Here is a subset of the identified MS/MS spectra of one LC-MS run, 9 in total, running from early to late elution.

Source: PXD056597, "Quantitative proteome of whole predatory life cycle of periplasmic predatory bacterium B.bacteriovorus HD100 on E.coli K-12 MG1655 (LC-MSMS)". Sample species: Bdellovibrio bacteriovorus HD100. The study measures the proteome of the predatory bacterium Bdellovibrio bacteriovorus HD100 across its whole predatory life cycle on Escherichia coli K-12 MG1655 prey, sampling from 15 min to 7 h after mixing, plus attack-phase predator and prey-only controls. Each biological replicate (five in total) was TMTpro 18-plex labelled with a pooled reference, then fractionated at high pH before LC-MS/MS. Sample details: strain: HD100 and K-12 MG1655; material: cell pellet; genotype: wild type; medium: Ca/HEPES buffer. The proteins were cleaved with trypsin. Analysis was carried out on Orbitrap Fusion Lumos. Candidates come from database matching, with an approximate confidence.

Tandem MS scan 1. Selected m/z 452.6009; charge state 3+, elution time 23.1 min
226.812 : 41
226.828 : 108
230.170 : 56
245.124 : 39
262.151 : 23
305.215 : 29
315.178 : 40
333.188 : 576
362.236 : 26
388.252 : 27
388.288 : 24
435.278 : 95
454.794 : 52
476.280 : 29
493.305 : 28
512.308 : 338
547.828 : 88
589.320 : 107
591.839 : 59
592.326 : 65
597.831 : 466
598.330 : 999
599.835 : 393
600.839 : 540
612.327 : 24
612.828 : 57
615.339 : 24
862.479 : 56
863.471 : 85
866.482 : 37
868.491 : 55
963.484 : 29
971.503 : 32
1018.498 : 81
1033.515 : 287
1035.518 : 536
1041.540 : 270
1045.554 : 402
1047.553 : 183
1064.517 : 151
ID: (+304.21)-GNK(+304.21)DASR [0.98]
Intensity explained: 19%
Fragment ions: 245.124: y2-NH3+ | 262.151: y2+ | 305.215: intact tag | 315.178: y3-H2O+ | 333.188: y3+ | 362.236: b1+ | 454.794: b3++ | 476.280: b2+ | 512.308: b4++ | 547.828: b5++

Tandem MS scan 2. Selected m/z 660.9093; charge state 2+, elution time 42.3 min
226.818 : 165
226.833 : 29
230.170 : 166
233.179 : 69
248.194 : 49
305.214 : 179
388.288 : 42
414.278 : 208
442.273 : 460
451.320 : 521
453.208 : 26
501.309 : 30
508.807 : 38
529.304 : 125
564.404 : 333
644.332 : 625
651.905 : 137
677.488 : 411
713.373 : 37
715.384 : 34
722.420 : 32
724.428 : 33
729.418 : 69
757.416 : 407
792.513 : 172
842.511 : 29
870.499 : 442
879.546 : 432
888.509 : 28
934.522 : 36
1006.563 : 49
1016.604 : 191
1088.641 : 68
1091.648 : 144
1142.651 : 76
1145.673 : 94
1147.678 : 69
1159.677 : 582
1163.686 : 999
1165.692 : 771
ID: (+42.01)-MRRSALLK(+304.21) [0.90]
Intensity explained: 37%
Fragment ions: 305.214: intact tag | 451.320: y1+ | 564.404: y2+ | 644.332: b5+ | 651.905: prec-H2O++ | 677.488: y3+ | 729.418: a6+ | 757.416: b6+ | 870.499: b7+

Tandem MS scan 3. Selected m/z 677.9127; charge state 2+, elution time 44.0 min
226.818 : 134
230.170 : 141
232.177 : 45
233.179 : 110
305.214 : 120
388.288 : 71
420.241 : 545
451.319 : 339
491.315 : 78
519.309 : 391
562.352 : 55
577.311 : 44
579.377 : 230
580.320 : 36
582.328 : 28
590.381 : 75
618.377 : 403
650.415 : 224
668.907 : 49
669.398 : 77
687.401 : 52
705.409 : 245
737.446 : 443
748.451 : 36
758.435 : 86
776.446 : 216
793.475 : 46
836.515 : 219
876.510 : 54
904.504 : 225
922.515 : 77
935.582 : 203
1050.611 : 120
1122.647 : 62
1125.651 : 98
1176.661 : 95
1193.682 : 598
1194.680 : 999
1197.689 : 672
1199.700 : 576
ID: (+304.21)-DVVSAQK(+304.21) [0.99]
Intensity explained: 52%
Fragment ions: 305.214: intact tag | 420.241: b1+ | 451.319: y1+ | 491.315: a2+ | 519.309: b2+ | 562.352: y2-NH3+ | 579.377: y2+ | 590.381: a3+ | 618.377: b3+ | 650.415: y3+ | 668.907: prec-H2O++ | 669.398: prec-NH3++ | 687.401: b4-H2O+ | 705.409: b4+ | 737.446: y4+ | 748.451: a5+ | 758.435: b5-H2O+ | 776.446: b5+ | 836.515: y5+ | 876.510: a6+ | 904.504: b6+ | 935.582: y6+

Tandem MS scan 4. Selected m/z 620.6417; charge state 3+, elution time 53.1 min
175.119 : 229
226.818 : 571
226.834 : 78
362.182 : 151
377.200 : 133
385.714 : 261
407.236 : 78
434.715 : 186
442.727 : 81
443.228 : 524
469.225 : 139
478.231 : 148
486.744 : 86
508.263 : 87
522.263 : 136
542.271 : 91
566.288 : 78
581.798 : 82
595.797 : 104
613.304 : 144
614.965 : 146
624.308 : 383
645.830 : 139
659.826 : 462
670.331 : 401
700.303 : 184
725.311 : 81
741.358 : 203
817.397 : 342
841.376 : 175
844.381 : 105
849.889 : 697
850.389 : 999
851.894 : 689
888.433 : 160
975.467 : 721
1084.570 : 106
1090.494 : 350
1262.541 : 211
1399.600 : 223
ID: (+304.21)-RHGDDSAFGAYFGR [0.99]
Intensity explained: 59%
Fragment ions: 175.119: y1+ | 362.182: y3-NH3+ | 377.200: b4-NH3++ | 385.714: b4++ | 434.715: b5-NH3++ | 443.228: b5++ | 478.231: b6-NH3++ | 486.744: b6++ | 522.263: b7++ | 542.271: y4+ | 595.797: b8++ | 613.304: y5+ | 614.965: prec-NH3+++ | 624.308: b9++ | 659.826: b10++ | 670.331: y6+ | 700.303: y13++ | 741.358: b11++ | 817.397: y7+ | 888.433: y8+ | 975.467: y9+ | 1090.494: y10+ | 1262.541: y12+ | 1399.600: y13+

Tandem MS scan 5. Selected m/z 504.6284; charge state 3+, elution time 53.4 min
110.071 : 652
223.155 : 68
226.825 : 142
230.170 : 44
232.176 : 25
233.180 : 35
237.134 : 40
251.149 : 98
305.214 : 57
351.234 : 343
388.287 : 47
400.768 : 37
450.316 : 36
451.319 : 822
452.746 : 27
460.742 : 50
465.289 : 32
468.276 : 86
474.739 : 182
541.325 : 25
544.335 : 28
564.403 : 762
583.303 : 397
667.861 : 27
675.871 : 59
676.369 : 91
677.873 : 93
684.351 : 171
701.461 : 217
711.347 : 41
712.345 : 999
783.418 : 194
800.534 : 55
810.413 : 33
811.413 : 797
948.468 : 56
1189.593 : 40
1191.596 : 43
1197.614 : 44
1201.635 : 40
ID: (+304.21)-YDEVHLK(+304.21) [0.99]
Intensity explained: 86%
Fragment ions: 110.071: imm H | 223.155: HL-CO internal | 237.134: VH internal | 251.149: HL internal | 305.214: intact tag | 351.234: y3++ | 400.768: y4++ | 451.319: y1+ | 465.289: y5++ | 468.276: b1+ | 474.739: b5++ | 564.403: y2+ | 583.303: b2+ | 684.351: a3+ | 701.461: y3+ | 712.345: b3+ | 783.418: a4+ | 800.534: y4+ | 811.413: b4+ | 948.468: b5+

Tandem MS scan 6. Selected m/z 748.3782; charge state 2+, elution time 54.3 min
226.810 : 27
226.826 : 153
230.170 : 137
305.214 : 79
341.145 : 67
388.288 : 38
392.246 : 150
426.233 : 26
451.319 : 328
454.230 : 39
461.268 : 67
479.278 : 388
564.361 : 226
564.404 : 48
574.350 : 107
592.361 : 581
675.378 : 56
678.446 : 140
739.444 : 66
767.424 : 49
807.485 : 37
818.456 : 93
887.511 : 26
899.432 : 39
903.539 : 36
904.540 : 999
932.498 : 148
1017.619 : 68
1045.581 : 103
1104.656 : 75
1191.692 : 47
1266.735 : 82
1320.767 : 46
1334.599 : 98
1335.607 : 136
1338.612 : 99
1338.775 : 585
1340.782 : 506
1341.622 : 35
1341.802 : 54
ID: (+304.21)-YEGLYNNYR [0.90]
Intensity explained: 3%
Fragment ions: 305.214: intact tag | 767.424: b4+ | 899.432: y7+

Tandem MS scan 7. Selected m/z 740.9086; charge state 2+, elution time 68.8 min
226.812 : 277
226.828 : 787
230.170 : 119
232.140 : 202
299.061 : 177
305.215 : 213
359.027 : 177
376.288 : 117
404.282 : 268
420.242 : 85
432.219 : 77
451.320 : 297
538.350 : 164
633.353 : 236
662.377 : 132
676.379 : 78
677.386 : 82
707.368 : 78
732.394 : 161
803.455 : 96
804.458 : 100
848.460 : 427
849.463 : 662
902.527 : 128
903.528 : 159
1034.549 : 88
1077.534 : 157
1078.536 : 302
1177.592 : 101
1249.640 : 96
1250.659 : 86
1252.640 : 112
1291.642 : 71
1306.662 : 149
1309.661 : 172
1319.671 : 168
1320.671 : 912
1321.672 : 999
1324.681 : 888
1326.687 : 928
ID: (+304.21)-VGGDLGVFAEGR [0.99]
Intensity explained: 21%
Fragment ions: 232.140: y2+ | 305.215: intact tag | 376.288: a1+ | 404.282: b1+ | 432.219: y4+ | 633.353: b4+ | 732.394: prec-NH3++ | 803.455: b6+ | 804.458: b6+ isotope | 848.460: y8+ | 902.527: b7+ | 1077.534: y11+

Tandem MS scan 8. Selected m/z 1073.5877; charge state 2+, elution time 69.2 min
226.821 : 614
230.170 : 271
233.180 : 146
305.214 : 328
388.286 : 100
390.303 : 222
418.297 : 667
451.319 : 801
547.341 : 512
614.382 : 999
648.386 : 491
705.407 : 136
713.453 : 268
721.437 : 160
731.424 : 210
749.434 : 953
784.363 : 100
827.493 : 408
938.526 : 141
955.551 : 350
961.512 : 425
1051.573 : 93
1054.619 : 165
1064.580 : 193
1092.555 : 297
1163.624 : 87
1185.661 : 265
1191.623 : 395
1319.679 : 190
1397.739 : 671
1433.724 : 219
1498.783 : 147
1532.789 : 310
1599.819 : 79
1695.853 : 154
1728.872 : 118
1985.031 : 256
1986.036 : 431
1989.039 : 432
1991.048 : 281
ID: (+304.21)-IETTPDMVQNVYK(+304.21) [0.99]
Intensity explained: 78%
Fragment ions: 305.214: intact tag | 390.303: a1+ | 418.297: b1+ | 451.319: y1+ | 547.341: b2+ | 614.382: y2+ | 648.386: b3+ | 713.453: y3+ | 721.437: a4+ | 731.424: b4-H2O+ | 749.434: b4+ | 827.493: y4+ | 938.526: y5-NH3+ | 955.551: y5+ | 961.512: b6+ | 1054.619: y6+ | 1064.580: prec-H2O++ | 1092.555: b7+ | 1163.624: a8+ | 1185.661: y7+ | 1191.623: b8+ | 1319.679: b9+ | 1397.739: y9+ | 1433.724: b10+ | 1498.783: y10+ | 1532.789: b11+ | 1599.819: y11+ | 1695.853: b12+ | 1728.872: y12+

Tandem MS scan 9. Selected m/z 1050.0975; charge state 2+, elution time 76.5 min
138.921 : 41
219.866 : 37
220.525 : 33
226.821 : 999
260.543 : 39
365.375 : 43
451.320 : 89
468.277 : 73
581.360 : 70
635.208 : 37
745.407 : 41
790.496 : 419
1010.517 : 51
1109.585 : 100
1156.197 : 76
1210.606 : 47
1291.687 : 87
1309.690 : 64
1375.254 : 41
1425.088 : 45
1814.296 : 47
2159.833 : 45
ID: (+304.21)-YLNGEEVTVPELK(+304.21) [0.99]
Intensity explained: 38%
Fragment ions: 451.320: y1+ | 468.277: b1+ | 581.360: b2+ | 790.496: y4+ | 1010.517: b6+ | 1109.585: b7+ | 1291.687: b9-H2O+ | 1309.690: b9+